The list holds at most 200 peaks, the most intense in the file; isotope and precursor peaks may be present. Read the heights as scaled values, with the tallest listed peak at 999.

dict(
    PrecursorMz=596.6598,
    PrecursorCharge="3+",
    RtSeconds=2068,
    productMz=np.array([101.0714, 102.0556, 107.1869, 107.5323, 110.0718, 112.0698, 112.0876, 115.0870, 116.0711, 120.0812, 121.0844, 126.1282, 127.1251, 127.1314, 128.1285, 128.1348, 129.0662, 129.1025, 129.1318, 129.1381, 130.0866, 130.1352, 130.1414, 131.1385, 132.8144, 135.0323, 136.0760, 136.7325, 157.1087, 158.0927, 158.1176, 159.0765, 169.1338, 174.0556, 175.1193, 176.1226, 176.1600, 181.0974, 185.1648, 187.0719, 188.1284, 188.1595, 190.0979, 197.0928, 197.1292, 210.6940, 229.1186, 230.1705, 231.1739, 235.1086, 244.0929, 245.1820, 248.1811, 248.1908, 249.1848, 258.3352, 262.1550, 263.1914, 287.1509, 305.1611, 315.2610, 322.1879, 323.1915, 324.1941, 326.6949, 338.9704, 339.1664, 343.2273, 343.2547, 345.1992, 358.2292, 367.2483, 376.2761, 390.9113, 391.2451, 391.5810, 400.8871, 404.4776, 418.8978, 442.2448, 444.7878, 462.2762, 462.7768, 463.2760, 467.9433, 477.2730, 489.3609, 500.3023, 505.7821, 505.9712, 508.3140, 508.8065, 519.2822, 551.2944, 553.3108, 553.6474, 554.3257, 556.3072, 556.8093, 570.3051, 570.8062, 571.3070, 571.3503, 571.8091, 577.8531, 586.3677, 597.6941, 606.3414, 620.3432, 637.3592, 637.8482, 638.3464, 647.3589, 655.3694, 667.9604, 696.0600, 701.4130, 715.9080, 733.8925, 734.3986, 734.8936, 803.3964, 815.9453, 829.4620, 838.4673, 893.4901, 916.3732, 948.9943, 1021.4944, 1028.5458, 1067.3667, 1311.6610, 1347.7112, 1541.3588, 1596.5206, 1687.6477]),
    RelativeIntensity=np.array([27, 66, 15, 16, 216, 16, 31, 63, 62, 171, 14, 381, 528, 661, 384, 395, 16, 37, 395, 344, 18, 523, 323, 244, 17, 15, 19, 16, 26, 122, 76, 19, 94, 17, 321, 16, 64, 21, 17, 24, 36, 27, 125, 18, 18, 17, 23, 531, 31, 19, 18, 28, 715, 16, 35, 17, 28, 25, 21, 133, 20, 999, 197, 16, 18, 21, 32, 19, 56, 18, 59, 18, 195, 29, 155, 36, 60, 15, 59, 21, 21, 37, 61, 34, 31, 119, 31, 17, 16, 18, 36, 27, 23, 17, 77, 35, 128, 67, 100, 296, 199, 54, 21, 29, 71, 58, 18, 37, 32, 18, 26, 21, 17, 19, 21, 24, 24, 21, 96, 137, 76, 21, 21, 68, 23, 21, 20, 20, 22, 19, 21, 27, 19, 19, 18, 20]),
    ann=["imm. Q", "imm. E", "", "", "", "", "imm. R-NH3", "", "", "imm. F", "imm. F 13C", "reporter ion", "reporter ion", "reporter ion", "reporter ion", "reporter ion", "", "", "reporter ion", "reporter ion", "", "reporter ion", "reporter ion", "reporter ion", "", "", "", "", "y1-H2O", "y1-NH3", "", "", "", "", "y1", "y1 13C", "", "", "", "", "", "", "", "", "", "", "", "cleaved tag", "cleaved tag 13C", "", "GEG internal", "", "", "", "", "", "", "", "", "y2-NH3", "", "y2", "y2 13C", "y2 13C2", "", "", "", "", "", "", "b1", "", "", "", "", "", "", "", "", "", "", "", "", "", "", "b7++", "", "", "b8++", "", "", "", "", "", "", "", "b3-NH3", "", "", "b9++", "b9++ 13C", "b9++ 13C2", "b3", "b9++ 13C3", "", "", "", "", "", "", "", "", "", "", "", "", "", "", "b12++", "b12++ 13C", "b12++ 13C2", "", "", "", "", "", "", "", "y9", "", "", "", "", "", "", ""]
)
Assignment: (+229.16)-QGRPVGEGEVLDFR - 0.99
Modifications: a TMT 6/10/11-plex tag on the N-terminus; Monoisotopic mass: 1786.9529 Da; Precursor error: +2.6 ppm; Bonds covered: 8 of 13; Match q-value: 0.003; Observed mass: 1786.958 Da

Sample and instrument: Species of origin: Mus musculus. Sample details: strain: C57BL/6 background; material: tibialis anterior muscle; health: mixed: healthy and Duchenne muscular dystrophy models; time: 80 weeks of age; multiplexed genotypes: wild type, mdx, mdx52 (3 mice each); fraction: IEF fraction 60. Cleaved with trypsin. Peptides were fragmented with HCD and the spectra were recorded on Q Exactive.